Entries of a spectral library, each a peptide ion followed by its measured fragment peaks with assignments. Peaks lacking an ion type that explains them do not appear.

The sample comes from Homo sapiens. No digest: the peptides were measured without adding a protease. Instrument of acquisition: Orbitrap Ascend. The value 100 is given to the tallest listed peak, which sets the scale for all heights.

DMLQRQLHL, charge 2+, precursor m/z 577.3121
110.0713	8	immonium H
219.0797	5	a2+
251.1509	2	y2-H2O+
269.1615	7	y2+
666.4090	2	y5+
772.3809	5	b6+
794.4677	3	y6+
857.4695	5	a7+
885.4620	23	b7+
907.5449	3	y7+
994.5242	17	a8+
1022.5195	17	b8+
1038.5880	5	y8+
1153.6189	100	p+
Probability: 99%

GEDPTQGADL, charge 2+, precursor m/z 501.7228
132.1019	74	y1+
159.0764	71	a2+
187.0715	48	b2+
229.1191	29	y2-H2O+
244.0937	32	internal GAD
247.1289	100	y2+
302.0984	37	b3+
309.1559	23	internal PTQ-H2O
327.1668	36	internal PTQ
372.1516	13	internal QGAD
375.1859	19	y4+
442.1952	17	internal DPTQ
482.1864	16	b5-H2O+
570.2549	57	internal PTQGAD
610.2514	13	b6-H2O+
628.2626	31	b6+
685.2784	28	b7+
701.3445	22	y7+
756.3164	27	b8+
871.3374	26	b9+
Probability: 99%

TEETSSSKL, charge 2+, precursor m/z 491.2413
203.1028	48	a2+
213.0865	11	b2-H2O+
231.0981	32	b2+
260.1980	12	y2+
521.2953	10	y5+
622.3424	19	y6+
733.3730	13	y7-H2O+
751.3845	100	y7+
Probability: 99%

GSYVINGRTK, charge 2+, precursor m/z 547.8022
136.0758	18	immonium Y
290.1137	15	b3-H2O+
308.1245	3	b3+
379.1980	3	a4+
407.1929	6	b4+
461.2825	4	y4+
558.2989	2	y5-NH3+
575.3266	21	y5+
670.4006	1	y6-H2O+
671.3866	4	y6-NH3+
688.4108	42	y6+
770.4538	1	y7-NH3+
787.4784	20	y7+
847.4410	1	b8+
950.5403	11	y8+
1037.5753	1	y9+
1094.5961	100	p+
Probability: 99%

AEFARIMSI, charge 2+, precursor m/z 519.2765
120.0809	16	immonium F
132.1021	12	y1+
173.0923	60	a2+
201.0872	30	b2+
201.1237	5	y2-H2O+
219.1342	22	y2+
575.2950	9	b5+
619.3552	10	y5+
688.3732	10	b6+
690.3962	23	y6+
791.4255	7	a7+
819.4207	29	b7+
837.4656	100	y7+
888.4389	4	b8-H2O+
Probability: 99%